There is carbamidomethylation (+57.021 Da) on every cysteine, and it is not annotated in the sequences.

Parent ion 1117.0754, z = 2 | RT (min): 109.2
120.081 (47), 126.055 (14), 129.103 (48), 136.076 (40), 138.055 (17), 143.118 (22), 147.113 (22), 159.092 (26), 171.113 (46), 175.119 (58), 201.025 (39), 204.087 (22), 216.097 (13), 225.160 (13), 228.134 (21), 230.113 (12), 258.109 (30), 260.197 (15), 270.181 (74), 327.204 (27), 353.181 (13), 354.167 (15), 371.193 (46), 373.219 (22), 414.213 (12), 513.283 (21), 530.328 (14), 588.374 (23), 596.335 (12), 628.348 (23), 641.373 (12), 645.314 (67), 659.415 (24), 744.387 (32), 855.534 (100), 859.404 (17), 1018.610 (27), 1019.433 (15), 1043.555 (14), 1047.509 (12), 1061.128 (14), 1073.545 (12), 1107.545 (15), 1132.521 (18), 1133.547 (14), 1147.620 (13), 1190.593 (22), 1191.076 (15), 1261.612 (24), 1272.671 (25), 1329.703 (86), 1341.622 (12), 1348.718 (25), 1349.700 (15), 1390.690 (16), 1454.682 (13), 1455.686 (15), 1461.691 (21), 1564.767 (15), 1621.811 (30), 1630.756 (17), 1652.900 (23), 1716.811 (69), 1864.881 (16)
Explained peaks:
147.113,y1
260.197,y2
588.374,y5
659.415,y6
855.534,y8
1018.610,y9
1348.718,y12
1564.767,y14
1621.811,y15
171.113,b2
270.181,b3
129.103,y1-H2O
143.118,a2
136.076,immonium Y
159.092,immonium W
Potential peptides:
* AVVVGWGSESNEYPVASQILK | secure, 99%
Backbone bonds with an ion: 11 of 20 | Organism: Tenebrio molitor | Measured neutral mass: 2232.136 Da | Residues the ladder does not order: A1-V2, V4-W6, S8-E9, S10-E12, P14-V15, S17-I19
Probably co-isolated: QELFPSASLELCDVPCNVR, charge 2, m/z 1117.53; its peaks: y1 175.119, b2 258.109, b3 371.193, y5 645.314, y6 744.387, y9 1132.521, y12 1461.691, y15 1716.811

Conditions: The biological source of the sample is Tenebrio molitor. The study profiles the proteomes of adult yellow mealworm gonads to follow reproductive ageing. Ovaries and testes were taken from one eclosion cohort at 1, 20 and 50 days after eclosion: newly emerged adults, peak oviposition and post-peak. Sample conditions: material: ovary; time: 1 days post-eclosion. Protease for the digest: trypsin. Which instrument and fragmentation? Q Exactive HF and HCD.